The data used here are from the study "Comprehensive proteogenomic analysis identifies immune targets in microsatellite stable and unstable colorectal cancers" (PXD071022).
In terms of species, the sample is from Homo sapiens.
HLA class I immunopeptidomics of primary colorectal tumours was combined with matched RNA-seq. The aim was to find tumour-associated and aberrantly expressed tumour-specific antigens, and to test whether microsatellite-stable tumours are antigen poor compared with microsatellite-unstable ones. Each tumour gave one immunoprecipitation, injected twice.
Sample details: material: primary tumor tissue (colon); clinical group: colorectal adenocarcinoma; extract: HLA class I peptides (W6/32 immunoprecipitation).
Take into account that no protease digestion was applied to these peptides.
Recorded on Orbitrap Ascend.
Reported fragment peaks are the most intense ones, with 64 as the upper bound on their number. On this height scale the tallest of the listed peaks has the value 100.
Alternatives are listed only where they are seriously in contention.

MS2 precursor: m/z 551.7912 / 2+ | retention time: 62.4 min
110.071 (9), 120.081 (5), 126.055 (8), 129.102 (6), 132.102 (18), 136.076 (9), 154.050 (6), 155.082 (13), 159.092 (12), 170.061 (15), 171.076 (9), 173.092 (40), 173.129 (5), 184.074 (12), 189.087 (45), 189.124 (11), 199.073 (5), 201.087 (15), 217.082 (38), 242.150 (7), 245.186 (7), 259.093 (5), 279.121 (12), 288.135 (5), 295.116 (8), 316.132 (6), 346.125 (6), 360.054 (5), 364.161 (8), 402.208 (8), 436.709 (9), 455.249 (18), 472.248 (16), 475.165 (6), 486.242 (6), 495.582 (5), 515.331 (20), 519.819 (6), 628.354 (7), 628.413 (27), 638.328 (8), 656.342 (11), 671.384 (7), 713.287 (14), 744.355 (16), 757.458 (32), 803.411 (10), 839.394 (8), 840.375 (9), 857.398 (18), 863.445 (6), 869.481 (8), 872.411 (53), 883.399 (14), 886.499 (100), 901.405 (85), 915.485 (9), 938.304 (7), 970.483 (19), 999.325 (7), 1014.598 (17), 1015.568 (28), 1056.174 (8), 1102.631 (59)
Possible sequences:
1. SEEEIRQVL (99%)
Molecular formula: C46H79N13O18; Mass error: +1.1 ppm; Share of listed intensity explained: 38%; Order not fixed by the main ion series: S1-E2
Peak labels:
886.499 y(7)+
872.411 b(7)+
189.087 a(2)+
217.082 b(2)+
757.458 y(6)+
628.413 y(5)+
515.331 y(4)+
132.102 y(1)+
744.355 b(6)+
436.709 b(7)++
869.481 y(7)-NH3+
486.242 b(8)++
346.125 b(3)+
475.165 b(4)+
199.073 b(2)-H2O+